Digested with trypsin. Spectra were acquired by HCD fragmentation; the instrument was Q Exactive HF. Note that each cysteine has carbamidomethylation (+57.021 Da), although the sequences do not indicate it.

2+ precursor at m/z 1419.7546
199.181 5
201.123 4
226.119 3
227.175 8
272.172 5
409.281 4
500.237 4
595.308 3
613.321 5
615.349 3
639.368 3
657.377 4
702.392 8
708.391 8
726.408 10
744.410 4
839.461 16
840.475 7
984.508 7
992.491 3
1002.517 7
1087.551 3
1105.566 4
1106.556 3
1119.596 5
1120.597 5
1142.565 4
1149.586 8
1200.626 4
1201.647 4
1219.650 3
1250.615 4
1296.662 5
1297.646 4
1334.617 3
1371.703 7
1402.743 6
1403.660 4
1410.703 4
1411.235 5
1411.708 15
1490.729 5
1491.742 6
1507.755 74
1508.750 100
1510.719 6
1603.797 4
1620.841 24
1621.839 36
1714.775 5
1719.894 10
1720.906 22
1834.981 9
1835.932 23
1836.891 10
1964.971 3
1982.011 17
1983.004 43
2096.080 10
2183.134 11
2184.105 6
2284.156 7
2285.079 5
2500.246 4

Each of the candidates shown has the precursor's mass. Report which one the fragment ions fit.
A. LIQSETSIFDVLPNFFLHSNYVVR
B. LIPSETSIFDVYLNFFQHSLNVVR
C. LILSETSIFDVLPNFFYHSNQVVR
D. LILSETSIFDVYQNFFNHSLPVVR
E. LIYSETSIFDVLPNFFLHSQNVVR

Answer: C
Matched b and y ions by option: 1 for A, 1 for B, 15 for C, 7 for D and 4 for E.

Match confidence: high, 99%
Fragment matches:
  199.181 a(2)
  201.123 internal-LS
  227.175 b(2)
  409.281 b(4)-H2O
  615.349 y(5)
  639.368 b(6)-H2O
  657.377 b(6)
  702.392 y(6)
  726.408 b(7)-H2O
  744.410 b(7)
  839.461 y(7)
  984.508 y(8)-H2O
  1002.517 y(8)
  1119.596 b(10)
  1120.597 b(10) isotope
  1149.586 y(9)
  1296.662 y(10)
  1297.646 y(22)-H2O²⁺
  1410.703 y(11)
  1411.235 prec-NH3²⁺
  1490.729 y(12)-NH3
  1491.742 y(12)-NH3 isotope
  1507.755 y(12)
  1508.750 y(12) isotope
  1603.797 y(13)-NH3
  1620.841 y(13)
  1621.839 y(13) isotope
  1719.894 y(14)
  1964.971 y(16)-NH3
  1982.011 y(16)
  1983.004 b(17)-NH3